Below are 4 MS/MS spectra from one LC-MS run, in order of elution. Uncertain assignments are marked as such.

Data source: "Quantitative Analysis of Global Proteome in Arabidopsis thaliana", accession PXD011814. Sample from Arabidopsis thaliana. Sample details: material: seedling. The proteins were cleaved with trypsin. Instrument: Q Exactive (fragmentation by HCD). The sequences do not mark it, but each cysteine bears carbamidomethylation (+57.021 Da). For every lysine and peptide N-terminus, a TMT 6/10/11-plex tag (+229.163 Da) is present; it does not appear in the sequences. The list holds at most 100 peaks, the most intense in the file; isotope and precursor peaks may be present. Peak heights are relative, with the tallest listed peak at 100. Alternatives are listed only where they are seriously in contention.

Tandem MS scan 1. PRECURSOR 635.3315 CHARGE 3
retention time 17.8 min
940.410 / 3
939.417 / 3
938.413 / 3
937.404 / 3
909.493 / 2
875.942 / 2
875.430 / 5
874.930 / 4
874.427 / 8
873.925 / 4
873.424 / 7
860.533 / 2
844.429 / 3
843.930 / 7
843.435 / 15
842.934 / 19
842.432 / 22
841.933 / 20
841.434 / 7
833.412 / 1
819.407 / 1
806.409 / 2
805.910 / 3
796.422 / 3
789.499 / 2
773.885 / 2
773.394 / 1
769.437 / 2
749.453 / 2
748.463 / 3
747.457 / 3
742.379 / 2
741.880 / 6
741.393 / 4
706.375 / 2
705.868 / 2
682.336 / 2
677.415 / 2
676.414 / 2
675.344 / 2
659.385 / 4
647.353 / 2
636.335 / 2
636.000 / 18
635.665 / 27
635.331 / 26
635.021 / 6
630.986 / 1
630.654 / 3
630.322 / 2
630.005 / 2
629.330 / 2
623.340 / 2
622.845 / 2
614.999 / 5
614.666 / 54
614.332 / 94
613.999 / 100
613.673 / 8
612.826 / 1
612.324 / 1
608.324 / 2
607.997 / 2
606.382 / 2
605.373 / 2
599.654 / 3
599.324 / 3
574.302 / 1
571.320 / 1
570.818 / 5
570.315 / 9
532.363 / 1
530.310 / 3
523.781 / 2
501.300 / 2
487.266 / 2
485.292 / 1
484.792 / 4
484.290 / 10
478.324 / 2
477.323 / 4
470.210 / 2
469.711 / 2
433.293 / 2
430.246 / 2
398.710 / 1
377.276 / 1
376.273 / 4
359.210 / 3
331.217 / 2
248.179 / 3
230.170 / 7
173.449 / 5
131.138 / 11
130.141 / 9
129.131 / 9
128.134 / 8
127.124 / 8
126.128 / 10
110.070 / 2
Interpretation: EAGSTM(+15.99)DVVAAQTK plus a sodium ion in place of a proton (+21.982 Da), site not determined (confidence 40%)
Fragment annotation:
- 126.128: tag reporter
- 127.124: tag reporter
- 128.134: tag reporter
- 129.131: tag reporter
- 130.141: tag reporter
- 131.138: tag reporter
- 230.170: intact tag
- 331.217: a1
- 359.210: b1
- 376.273: y1
- 377.276: y1 iso1
- 430.246: b2
- 477.323: y2
- 478.324: y2 iso1
- 487.266: b3
- 574.302: b4
- 605.373: y3
- 613.999: precursor-CH4SO^3
- 614.332: precursor-CH4SO^3 iso1
- 614.666: precursor-CH4SO^3 iso2
- 614.999: precursor-CH4SO^3 iso3
- 629.330: precursor-H2O^3
- 635.331: precursor^3
- 635.665: precursor^3 iso1
- 636.000: precursor^3 iso2
- 636.335: precursor^3 iso3
- 647.353: a5
- 659.385: y4-NH3
- 675.344: b5
- 676.414: y4
- 677.415: y4 iso1
- 747.457: y5
- 748.463: y5 iso1
- 773.394: y13^2

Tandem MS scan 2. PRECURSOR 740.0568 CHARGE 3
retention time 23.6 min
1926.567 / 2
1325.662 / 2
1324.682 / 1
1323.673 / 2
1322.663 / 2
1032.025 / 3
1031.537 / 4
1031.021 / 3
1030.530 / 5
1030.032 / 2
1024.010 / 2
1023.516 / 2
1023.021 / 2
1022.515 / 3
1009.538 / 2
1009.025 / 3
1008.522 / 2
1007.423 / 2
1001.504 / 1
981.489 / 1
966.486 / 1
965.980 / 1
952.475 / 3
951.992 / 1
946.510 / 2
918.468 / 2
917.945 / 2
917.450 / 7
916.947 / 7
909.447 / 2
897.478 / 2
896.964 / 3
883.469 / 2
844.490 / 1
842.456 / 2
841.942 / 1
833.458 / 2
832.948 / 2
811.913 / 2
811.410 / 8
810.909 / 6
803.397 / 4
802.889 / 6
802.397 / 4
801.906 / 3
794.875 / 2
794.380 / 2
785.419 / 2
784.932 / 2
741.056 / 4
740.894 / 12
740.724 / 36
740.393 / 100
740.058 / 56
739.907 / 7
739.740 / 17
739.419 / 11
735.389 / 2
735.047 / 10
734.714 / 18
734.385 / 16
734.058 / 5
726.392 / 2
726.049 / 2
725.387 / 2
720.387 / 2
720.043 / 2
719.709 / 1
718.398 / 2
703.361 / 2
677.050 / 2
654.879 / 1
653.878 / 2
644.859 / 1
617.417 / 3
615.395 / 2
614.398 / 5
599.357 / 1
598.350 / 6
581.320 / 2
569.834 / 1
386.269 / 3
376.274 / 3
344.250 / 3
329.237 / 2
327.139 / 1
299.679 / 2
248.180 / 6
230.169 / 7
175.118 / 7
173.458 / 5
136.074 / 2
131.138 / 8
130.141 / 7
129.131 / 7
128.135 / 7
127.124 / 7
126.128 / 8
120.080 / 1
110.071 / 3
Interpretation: RPDQPFPTGQGGDGVGLLR, carrying a sodium ion in place of a proton (+21.982 Da) at an undetermined site (confidence 90%)
Fragment annotation:
- 120.080: immonium F
- 126.128: tag reporter
- 127.124: tag reporter
- 128.135: tag reporter
- 129.131: tag reporter
- 130.141: tag reporter
- 131.138: tag reporter
- 175.118: y1
- 230.169: intact tag
- 299.679: b3^2
- 386.269: b1
- 581.320: b3-NH3
- 598.350: b3
- 599.357: b3 iso1
- 614.398: y6
- 725.387: b12-H2O^2
- 734.058: precursor-H2O^3
- 734.385: b12^2
- 740.058: precursor^3
- 740.393: precursor^3 iso1
- 740.724: precursor^3 iso2
- 741.056: precursor^3 iso3
- 794.380: b13-NH3^2
- 794.875: b13-NH3^2 iso1
- 801.906: y16-H2O^2
- 802.397: y16-NH3^2
- 802.889: b13^2
- 803.397: b13^2 iso1
- 810.909: y16^2
- 811.410: y16^2 iso1
- 811.913: y16^2 iso2
- 909.447: b16^2
- 916.947: y18^2
- 917.450: y18^2 iso1
- 917.945: y18^2 iso2
- 965.980: b17^2
- 966.486: b17^2 iso1
- 1022.515: b18^2
- 1023.021: b18^2 iso1
- 1023.516: b18^2 iso2
- 1024.010: b18^2 iso3

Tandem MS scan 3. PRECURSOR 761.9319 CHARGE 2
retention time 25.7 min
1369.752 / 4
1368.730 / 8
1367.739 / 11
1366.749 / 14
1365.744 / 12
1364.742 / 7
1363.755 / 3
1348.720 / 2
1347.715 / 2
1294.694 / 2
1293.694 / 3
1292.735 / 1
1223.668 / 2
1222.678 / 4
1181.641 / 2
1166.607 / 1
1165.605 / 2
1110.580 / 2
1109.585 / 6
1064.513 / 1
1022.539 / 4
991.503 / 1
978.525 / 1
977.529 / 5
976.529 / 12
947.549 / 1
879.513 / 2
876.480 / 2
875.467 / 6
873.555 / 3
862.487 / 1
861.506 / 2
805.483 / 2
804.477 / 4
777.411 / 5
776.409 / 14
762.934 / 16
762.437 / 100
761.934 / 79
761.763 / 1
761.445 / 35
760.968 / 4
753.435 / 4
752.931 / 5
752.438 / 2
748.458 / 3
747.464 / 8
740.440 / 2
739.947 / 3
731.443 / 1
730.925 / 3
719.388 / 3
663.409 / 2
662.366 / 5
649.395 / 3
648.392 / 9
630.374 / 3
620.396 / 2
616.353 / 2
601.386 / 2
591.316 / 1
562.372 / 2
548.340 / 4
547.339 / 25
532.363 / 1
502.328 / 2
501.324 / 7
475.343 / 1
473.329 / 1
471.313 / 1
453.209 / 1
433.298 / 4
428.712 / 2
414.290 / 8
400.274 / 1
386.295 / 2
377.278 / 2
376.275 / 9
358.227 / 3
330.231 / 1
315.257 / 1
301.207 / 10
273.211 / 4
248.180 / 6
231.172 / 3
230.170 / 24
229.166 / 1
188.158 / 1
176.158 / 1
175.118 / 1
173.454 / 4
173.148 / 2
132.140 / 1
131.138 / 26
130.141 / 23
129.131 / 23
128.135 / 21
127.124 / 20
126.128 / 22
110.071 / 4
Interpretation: ALSFVGGN(+0.98)GGGK (confidence 99%)
Theoretical neutral mass: 1521.8557 Da
Bonds covered: 10 of 11
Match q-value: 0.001
Order taken from the database: none
Fragment annotation:
- 126.128: tag reporter
- 127.124: tag reporter
- 128.135: tag reporter
- 129.131: tag reporter
- 130.141: tag reporter
- 131.138: tag reporter
- 132.140: tag reporter iso1
- 230.170: intact tag
- 231.172: intact tag iso1
- 273.211: a1
- 301.207: b1
- 376.275: y1
- 377.278: y1 iso1
- 386.295: a2
- 414.290: b2
- 433.298: y2
- 473.329: a3
- 501.324: b3
- 502.328: b3 iso1
- 547.339: y4
- 548.340: y4 iso1
- 620.396: a4
- 630.374: b4-H2O
- 648.392: b4
- 649.395: b4 iso1
- 662.366: y5
- 719.388: y6
- 747.464: b5
- 752.931: precursor-H2O^2
- 753.435: precursor-H2O^2 iso1
- 761.934: precursor^2
- 762.437: precursor^2 iso1
- 762.934: precursor^2 iso2
- 776.409: y7
- 777.411: y7 iso1
- 804.477: b6
- 805.483: b6 iso1
- 861.506: b7
- 976.529: b8
- 977.529: b8 iso1
- 978.525: b8 iso2
- 1022.539: y9
- 1109.585: y10
- 1110.580: y10 iso1

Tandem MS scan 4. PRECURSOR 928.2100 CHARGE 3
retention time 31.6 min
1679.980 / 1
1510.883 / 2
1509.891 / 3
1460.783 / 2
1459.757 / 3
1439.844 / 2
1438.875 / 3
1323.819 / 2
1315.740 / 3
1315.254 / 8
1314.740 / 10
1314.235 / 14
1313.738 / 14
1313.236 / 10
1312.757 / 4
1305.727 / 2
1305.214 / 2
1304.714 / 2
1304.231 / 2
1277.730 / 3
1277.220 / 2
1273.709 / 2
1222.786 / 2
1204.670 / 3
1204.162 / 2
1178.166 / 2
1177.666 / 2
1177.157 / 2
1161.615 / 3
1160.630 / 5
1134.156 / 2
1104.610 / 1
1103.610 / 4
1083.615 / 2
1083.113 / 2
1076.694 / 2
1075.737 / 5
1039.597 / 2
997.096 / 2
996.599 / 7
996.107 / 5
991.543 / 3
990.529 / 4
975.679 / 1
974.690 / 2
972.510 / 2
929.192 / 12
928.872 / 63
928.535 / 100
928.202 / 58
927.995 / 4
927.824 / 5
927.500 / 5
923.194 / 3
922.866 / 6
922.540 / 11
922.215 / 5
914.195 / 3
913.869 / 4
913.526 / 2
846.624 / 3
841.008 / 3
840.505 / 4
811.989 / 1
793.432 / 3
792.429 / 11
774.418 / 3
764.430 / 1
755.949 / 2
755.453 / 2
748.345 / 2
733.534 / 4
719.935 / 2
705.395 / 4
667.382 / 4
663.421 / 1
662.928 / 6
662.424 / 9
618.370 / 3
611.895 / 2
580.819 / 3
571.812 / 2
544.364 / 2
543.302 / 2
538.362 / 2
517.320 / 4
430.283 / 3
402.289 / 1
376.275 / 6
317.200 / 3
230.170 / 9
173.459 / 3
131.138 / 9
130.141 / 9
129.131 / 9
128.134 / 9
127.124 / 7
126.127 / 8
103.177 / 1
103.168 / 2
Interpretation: SLSTSSPTLGLADTFTQLKK (confidence 99%)
Theoretical neutral mass: 2781.6096 Da
Bonds covered: 18 of 19
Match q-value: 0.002
Specificity: one end was not made by the enzyme
Order taken from the database: P7-T8
Fragment annotation:
- 126.127: tag reporter
- 127.124: tag reporter
- 128.134: tag reporter
- 129.131: tag reporter
- 130.141: tag reporter
- 131.138: tag reporter
- 230.170: intact tag
- 317.200: b1
- 376.275: y1
- 402.289: a2
- 430.283: b2
- 517.320: b3
- 538.362: y5^2
- 611.895: y6^2
- 618.370: b4
- 662.424: y7^2
- 662.928: y7^2 iso1
- 705.395: b5
- 719.935: y8^2
- 733.534: y2
- 755.453: y9^2
- 755.949: y9^2 iso1
- 764.430: a6
- 774.418: b6-H2O
- 792.429: b6
- 793.432: b6 iso1
- 811.989: y10^2
- 840.505: y11^2
- 841.008: y11^2 iso1
- 846.624: y3
- 922.215: precursor-H2O^3
- 922.540: precursor-NH3^3
- 922.866: precursor-NH3^3 iso1
- 923.194: precursor-NH3^3 iso2
- 928.202: precursor^3
- 928.535: precursor^3 iso1
- 928.872: precursor^3 iso2
- 972.510: b8-H2O
- 974.690: y4
- 990.529: b8
- 996.107: y14^2
- 996.599: y14^2 iso1
- 997.096: y14^2 iso2
- 1039.597: y15^2
- 1075.737: y5
- 1083.113: y16^2
- 1083.615: y16^2 iso1
- 1103.610: b9
- 1104.610: b9 iso1
- 1160.630: b10
- 1177.157: y18^2
- 1177.666: y18^2 iso1
- 1178.166: y18^2 iso2
- 1204.162: b19^2
- 1204.670: b19^2 iso1
- 1222.786: y6
- 1273.709: b11
- 1323.819: y7
- 1438.875: y8
- 1459.757: b13
- 1509.891: y9
- 1510.883: y9 iso1
- 1679.980: y11